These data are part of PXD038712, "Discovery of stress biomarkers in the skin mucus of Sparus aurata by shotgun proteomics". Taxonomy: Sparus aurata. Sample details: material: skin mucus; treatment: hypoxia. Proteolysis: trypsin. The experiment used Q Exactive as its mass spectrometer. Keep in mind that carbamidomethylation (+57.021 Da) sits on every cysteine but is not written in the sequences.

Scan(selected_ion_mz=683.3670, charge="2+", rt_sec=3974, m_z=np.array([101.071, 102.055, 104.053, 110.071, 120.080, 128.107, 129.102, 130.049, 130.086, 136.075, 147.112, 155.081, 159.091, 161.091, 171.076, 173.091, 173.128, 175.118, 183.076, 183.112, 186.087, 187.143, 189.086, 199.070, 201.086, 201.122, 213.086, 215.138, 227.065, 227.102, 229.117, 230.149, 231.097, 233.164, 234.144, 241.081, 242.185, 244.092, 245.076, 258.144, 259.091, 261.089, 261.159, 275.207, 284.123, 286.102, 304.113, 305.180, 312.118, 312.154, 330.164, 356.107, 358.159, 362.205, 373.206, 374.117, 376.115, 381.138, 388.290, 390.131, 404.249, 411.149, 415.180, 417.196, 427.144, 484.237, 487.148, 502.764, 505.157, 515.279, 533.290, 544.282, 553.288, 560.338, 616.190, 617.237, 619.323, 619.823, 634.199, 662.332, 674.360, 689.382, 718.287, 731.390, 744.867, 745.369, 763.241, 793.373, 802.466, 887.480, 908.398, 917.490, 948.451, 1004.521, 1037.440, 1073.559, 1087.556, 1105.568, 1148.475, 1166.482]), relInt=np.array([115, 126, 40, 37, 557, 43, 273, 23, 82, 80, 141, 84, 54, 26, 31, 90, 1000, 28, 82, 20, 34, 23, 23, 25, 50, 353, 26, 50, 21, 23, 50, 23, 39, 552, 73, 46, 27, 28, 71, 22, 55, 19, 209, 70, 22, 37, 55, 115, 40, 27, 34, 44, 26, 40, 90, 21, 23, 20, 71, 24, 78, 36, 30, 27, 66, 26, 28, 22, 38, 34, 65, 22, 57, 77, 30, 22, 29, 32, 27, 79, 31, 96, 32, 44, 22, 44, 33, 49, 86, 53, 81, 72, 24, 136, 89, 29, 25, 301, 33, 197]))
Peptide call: FLTSDIEGDIKK (confident)
Precursor mass error: +0.5 ppm
Matched intensity: 41%
Bonds covered: 9 of 11
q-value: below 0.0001
Precursor neutral mass: 1364.719 Da
Interpreted peaks: Imm-E = 102.055 | Imm-F = 120.080 | y(1)-18 = 129.102 | y(1)-17 = 130.086 | y(1) = 147.112 | a(2) = 233.164 | b(2) = 261.159 | y(2) = 275.207 | internal-TSD-18 = 286.102 | internal-TSD = 304.113 | internal-DIE = 358.159 | b(3) = 362.205 | y(3) = 388.290 | internal-DIEG = 415.180 | internal-LTSD = 417.196 | y(9)^2 = 502.764 | y(10)-18^2 = 544.282 | y(10)^2 = 553.288 | y(5) = 560.338 | precursor-18^2 = 674.360 | y(6) = 689.382 | y(7) = 802.466 | y(8) = 917.490 | y(9) = 1004.521 | y(10)-18 = 1087.556 | y(10) = 1105.568
Likely also present: TVEEDMEEVASK, charge 2, m/z 683.80; its peaks: b(2) = 201.122 | y(2) = 234.144 | y(3) = 305.180 | b(3) = 330.164 | y(4) = 404.249 | y(5) = 533.290 | y(6) = 662.332 | y(7) = 793.373 | y(8) = 908.398 | y(9) = 1037.440 | y(10) = 1166.482